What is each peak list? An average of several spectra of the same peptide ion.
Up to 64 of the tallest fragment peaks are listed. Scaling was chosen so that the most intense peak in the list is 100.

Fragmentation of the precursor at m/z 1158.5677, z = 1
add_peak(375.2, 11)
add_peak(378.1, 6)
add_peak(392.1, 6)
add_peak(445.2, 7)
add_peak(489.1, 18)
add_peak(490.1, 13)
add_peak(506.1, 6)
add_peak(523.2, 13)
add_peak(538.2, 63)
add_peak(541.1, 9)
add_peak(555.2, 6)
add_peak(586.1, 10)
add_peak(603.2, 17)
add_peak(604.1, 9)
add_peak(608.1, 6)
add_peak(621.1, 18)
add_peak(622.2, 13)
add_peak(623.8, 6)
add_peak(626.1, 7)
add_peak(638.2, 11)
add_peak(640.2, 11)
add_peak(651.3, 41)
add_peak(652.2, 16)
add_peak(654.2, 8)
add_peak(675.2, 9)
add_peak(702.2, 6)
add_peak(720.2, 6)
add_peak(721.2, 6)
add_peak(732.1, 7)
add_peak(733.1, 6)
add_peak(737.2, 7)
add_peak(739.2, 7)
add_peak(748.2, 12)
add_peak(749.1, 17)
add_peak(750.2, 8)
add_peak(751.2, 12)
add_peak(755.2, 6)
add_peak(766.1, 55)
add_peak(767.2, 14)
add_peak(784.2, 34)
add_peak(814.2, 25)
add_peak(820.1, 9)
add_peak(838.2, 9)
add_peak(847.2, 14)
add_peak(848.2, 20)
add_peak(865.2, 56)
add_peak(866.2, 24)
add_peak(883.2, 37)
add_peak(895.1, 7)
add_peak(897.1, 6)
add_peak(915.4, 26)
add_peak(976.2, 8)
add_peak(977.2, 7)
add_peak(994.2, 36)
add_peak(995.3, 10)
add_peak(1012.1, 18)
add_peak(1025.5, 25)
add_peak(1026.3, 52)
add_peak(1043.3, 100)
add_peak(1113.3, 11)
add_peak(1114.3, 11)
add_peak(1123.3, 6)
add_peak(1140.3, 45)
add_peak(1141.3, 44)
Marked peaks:
* 375.2 = y3
* 538.2 = y4
* 651.3 = y5
* 814.2 = y6
* 915.4 = y7
* 1043.3 = y8
* 621.1 = b5
* 784.2 = b6
* 883.2 = b7
* 1012.1 = b8
* 1025.5 = y8-H2O
* 1026.3 = y8-NH3
* 603.2 = b5-H2O
* 766.1 = b6-H2O
* 865.2 = b7-H2O
* 994.2 = b8-H2O
* 1140.3 = parent-H2O
* 652.2 = y5 iso1
* 767.2 = b6-H2O iso1
* 866.2 = b7-H2O iso1
* 995.3 = b8-H2O iso1
Peptide candidates:
#1 DQTYLYVEK	99%
Mods: none
Theoretical neutral mass: 1157.5605 Da
Bond coverage: 8 of 8
Taxon: Escherichia coli

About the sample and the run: Material from Escherichia coli was analysed. Frag. method: CID. Fragment masses are of low resolution, good to about 0.5 m/z.